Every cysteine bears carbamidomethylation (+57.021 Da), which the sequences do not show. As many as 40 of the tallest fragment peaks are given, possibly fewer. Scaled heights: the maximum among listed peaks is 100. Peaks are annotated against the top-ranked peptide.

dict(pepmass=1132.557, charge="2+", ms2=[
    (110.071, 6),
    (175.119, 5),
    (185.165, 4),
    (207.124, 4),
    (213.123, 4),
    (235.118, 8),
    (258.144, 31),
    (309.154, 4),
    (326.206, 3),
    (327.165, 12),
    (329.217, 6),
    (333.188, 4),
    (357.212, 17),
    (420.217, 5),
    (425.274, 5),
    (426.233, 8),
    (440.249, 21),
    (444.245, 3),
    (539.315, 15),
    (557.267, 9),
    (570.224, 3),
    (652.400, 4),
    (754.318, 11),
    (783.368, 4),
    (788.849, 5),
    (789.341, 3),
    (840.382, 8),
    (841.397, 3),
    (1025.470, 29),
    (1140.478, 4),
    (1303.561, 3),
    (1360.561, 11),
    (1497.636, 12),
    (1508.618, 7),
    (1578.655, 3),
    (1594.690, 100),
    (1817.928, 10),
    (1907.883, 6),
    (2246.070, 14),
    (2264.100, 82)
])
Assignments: 175.12 = y1 +R, 333.19 = y3 +SA, 420.22 = y4 +S, 557.27 = y5 +H, 783.37 = y7 +PE, 840.38 = y8 +G, 1025.47 = y10 +GQ, 1140.48 = y11 +D, 1303.56 = y12 +Y, 1360.56 = y13 +G, 1497.64 = y14 +H, 1594.69 = y15 +P, 1907.88 = y18 +LSL, 258.14 = b3 +SGL, 357.21 = b4 +V, 788.85 = y15-H2O^2, 789.34 = y15-NH3^2, 539.32 = b6-H2O, 652.40 = b7-H2O, 329.22 = a4, 2264.10 = parent, 207.12 = int(PH-CO), 235.12 = int(PH), 570.22 = int(PHGYD), 110.07 = immonium H
Rank 1: SGLVLSLPHGYDGQGPEHSSAR (highly likely, 95%)
Monoisotopic mass: 2263.0982 Da | Explained intensity: 78% | Observed mass: 2263.099 Da | Stretches of unproven order: S1-L3, L5-L7, G13-Q14, P16-E17, S20-A21

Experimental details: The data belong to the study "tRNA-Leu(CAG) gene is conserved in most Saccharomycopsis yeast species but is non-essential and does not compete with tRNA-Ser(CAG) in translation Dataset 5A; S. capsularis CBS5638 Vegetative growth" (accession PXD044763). The sample material stems from Saccharomycopsis capsularis. The study asks whether the tRNA-Leu(CAG) gene retained in Saccharomycopsis yeasts takes part in translation of CUG codons, which are normally read as serine. This dataset holds proteomics of S. capsularis strain CBS5638 grown vegetatively, with peptide fractions and a whole cell lysate analysed to check whether CUG sites are translated as Ser or Leu. Experimental condition: strain: CBS5638; material: cells; time: 3 days (vegetative growth); medium: YPD agar. Enzyme: trypsin. MS/MS acquired on Q Exactive. These are deconvoluted peaks, so an ion of higher charge, the precursor included, can appear at its 1+ m/z.